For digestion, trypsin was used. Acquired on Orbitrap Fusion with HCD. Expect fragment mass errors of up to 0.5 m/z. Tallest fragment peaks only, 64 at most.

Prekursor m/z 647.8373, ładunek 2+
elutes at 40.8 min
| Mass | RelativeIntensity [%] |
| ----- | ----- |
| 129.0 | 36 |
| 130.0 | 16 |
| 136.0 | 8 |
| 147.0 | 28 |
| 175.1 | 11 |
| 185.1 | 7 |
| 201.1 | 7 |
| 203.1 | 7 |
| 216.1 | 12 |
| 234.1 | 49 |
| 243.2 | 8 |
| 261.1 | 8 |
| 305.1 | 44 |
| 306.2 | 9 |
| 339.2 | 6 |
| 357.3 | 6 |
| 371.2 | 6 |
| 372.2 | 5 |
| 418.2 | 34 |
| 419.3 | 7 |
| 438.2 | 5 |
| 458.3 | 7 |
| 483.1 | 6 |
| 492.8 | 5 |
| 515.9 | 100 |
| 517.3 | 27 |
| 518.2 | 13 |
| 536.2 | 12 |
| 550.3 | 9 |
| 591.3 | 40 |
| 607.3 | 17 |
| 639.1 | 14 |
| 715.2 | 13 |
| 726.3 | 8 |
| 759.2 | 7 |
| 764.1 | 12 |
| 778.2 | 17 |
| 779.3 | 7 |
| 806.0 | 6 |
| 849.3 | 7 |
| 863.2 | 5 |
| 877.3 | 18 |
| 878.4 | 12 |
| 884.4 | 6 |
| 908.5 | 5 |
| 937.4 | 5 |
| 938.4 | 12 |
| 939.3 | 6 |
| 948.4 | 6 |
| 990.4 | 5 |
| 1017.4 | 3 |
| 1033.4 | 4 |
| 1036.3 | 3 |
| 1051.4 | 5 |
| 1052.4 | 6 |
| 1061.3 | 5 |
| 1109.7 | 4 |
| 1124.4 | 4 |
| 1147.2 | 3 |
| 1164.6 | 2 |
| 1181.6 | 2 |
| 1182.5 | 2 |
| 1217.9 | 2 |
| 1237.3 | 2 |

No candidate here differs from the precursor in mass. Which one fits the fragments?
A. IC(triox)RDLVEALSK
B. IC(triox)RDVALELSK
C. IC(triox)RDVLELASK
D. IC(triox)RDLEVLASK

It's D: IC(triox)RDLEVLASK.

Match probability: 85%
Peak labels:
- 147.0: y1
- 234.1: y2
- 305.1: y3
- 418.2: y4
- 517.3: y5
- 515.9: y9^2
- 1181.6: y10
- 591.3: y10^2
- 536.2: b4
- 778.2: b6
- 877.3: b7
- 990.4: b8
- 129.0: y1-H2O
- 216.1: y2-H2O
- 1164.6: y10-NH3
- 849.3: a7
- 639.1: p-H2O^2
- 419.3: y4 isotope
- 779.3: b6 isotope
- 878.4: b7 isotope
- 1182.5: y10 isotope